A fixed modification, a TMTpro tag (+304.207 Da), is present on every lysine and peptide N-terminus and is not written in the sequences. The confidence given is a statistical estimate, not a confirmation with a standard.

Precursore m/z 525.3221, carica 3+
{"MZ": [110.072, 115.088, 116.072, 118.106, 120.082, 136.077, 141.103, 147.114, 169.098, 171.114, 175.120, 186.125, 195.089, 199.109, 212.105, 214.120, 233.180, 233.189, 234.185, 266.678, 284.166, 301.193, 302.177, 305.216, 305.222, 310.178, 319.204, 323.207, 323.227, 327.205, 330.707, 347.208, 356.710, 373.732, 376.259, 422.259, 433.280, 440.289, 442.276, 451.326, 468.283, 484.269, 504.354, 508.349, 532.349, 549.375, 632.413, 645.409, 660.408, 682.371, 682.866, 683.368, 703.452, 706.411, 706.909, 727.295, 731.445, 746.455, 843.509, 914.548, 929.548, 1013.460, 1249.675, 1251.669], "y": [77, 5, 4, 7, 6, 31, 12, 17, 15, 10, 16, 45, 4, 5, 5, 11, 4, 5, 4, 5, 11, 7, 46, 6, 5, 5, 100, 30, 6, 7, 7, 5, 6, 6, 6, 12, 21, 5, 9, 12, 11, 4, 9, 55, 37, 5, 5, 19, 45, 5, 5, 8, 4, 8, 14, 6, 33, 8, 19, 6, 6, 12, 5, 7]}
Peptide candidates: {"AGVQAPTHGK": 0.99}
PTMs: only the fixed ones
Chemical formula: C57[13C]14H118N16[15N]4O19
Monoisotopic mass: 1572.9233 Da
Share of listed intensity explained: 49%
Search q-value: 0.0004
Protein: Uncharacterized protein C11orf87 homolog (Q32M26)
Order not fixed by the main ion series: none
Ions assigned: {"imm(H)": 110.072, "y2": 508.349, "b4": 660.408, "b3": 532.349, "b5": 731.445, "y3(2+)": 323.207, "b2": 433.280, "y3": 645.409, "y5": 843.509, "internal AP": 169.098, "internal AP-28": 141.103, "y5(2+)": 422.259, "y1": 451.326, "internal PT-28": 171.114, "a3": 504.354, "y4": 746.455, "b7": 929.548, "y6": 914.548, "b1": 376.259, "cleaved tag": 305.216, "y4(2+)": 373.732, "a4": 632.413, "internal PT": 199.109, "a5": 703.452, "internal HG": 195.089}

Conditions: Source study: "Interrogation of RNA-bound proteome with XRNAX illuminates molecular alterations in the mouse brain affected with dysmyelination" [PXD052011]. Source organism: Mus musculus. The sample: material: whole brain. Protease for the digest: trypsin. The instrument in this experiment was Q Exactive HF-X; ions were fragmented by HCD.